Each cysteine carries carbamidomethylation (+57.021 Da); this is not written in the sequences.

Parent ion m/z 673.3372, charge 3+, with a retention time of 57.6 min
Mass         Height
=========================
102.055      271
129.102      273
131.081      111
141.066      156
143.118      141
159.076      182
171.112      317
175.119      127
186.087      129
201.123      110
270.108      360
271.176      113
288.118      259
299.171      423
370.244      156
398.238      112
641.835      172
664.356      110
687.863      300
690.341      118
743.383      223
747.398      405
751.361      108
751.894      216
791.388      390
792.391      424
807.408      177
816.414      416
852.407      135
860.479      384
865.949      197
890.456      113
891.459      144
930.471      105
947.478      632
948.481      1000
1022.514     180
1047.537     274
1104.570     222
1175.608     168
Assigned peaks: y(6)+ (747.398), y(7)+ (860.479), y(12)++ (687.863), y(13)++ (751.894), y(14)++ (816.414), y(15)++ (865.949), y(16)++ (930.471), b(2)+ (159.076), b(3)+ (288.118), y(1)-H2O+ (129.102), y(13)-NH3++ (743.383), y(14)-H2O++ (807.408), b(2)-H2O+ (141.066), b(3)-H2O+ (270.108), a(2)+ (131.081), Imm-E (102.055)
Candidate: ASEVEQGETNIISEDLRK
Reliability: 90%
Formula: C83H140N24O34
Error: -3.3 ppm
Cleavages seen: 7 of 17
Measured neutral mass: 2016.990 Da
Likely also present: VAAGVGVTADTLDR (2+, m/z 672.86): b(2)+ (171.112), y(1)+ (175.119), b(4)+ (299.171), b(5)+ (398.238), y(6)+ (690.341), y(7)+ (791.388), y(8)+ (890.456), y(9)+ (947.478)

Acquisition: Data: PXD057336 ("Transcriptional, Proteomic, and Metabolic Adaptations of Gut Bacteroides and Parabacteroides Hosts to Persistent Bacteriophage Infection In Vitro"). Protein cleavage by trypsin. The measurements used Orbitrap Exploris 480 as the mass spectrometer and HCD for fragmentation.